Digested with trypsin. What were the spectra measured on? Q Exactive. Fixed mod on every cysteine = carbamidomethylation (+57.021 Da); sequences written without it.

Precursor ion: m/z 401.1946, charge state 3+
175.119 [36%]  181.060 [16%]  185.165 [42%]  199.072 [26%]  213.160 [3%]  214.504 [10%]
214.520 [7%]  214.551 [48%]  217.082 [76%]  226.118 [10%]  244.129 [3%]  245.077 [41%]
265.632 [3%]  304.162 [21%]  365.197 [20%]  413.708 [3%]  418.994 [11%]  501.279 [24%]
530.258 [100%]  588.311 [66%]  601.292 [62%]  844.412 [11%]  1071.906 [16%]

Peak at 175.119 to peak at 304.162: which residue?
The two peaks differ by 129.043; this matches glutamate (E), residue mass 129.043.

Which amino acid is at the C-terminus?
R, arginine.

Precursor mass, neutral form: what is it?
Mass (neutral) 1200.562 Da, computed as (m/z − 1.00728) × 3.

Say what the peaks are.
ion	m/z
y1	175.12
y2	304.16
y4	530.26
y4++	265.63
y6++	365.20
y7	844.41
b2	245.08
y7-H2O++	413.71
a2	217.08
p++	601.29
DK internal	244.13

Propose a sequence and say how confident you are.
* DEIDKAPEER (0.99)

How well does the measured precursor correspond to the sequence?
m/z (calc) = 401.1947; error = -0.2 ppm.

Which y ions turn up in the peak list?
y1, y2, y4, y6 and y7.

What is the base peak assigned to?
The signal at m/z 530.258 corresponds to y4, namely the last 4 residues (PEER), charge 1+.